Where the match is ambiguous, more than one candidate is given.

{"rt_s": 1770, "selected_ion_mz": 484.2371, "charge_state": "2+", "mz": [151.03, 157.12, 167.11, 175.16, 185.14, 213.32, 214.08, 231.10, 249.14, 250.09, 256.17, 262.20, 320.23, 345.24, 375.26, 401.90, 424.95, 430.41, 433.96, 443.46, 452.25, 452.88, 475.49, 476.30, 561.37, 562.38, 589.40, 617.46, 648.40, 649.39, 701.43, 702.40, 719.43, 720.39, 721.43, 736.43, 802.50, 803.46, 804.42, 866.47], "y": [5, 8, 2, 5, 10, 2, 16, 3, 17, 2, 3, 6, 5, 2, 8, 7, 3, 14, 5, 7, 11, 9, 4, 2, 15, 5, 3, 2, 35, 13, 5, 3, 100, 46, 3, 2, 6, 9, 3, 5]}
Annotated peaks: 175.16: y1+ +R | 262.20: y2+ +S | 375.26: y3+ +L | 561.37: y4+ +W | 648.40: y5+ +S | 719.43: y6+ +A | 866.47: y7+ +M(ox) | 249.14: b2+ +TM(ox) | 320.23: b3+ +A | 157.12: y1-H2O+ | 701.43: y6-H2O+ | 231.10: b2-H2O+ | 562.38: y4+ isotope | 649.39: y5+ isotope | 720.39: y6+ isotope
Match: TM(ox)ASWLSR
Match confidence: 0.99
Modified residues: oxidation on M2 | Elemental formula: C41H66N12O13S | Monoisotopic mass: 966.4593 Da | Precursor error: +0.4 ppm | Backbone bonds with an ion: 7 of 7 | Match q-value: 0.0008 | Observed mass: 966.460 Da

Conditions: The sample: organism: enrichment culture (Acetobacterium wieringae and Comamonas sp.); material: cells; medium: H2/bicarbonate minimal medium; treatment: no isoprene; time: 10 days. Cleavage enzyme: trypsin. Peptides were fragmented with HCD and the spectra were recorded on Orbitrap Fusion Lumos. MS2 resolution: low (0.5 m/z tolerance).